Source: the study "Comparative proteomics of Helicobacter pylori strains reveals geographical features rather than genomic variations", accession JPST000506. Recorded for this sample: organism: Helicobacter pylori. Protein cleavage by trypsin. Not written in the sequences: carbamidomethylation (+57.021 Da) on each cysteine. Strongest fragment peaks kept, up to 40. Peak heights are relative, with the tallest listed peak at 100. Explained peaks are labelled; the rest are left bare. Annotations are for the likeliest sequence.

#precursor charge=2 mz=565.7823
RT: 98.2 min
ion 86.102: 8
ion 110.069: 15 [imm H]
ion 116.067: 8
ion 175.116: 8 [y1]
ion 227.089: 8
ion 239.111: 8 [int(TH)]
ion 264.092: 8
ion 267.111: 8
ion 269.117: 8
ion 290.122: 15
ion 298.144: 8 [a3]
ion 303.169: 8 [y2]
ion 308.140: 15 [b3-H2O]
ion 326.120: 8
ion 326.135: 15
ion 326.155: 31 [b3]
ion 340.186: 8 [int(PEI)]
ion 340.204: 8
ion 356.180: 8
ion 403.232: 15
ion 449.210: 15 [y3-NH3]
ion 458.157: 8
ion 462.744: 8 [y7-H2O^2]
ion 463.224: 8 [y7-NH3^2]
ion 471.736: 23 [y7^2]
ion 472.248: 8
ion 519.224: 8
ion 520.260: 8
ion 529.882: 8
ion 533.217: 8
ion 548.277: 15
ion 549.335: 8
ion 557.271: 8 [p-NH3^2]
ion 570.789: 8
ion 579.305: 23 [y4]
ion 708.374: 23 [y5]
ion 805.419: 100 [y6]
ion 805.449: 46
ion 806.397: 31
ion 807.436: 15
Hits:
1. STHPEIYQR - 99%
Chemical formula: C49H75N15O16
Precursor mass error: -1.4 ppm
Explained intensity: 52%
Bond coverage: 6 of 8
Order taken from the database: S1-T2, I6-Y7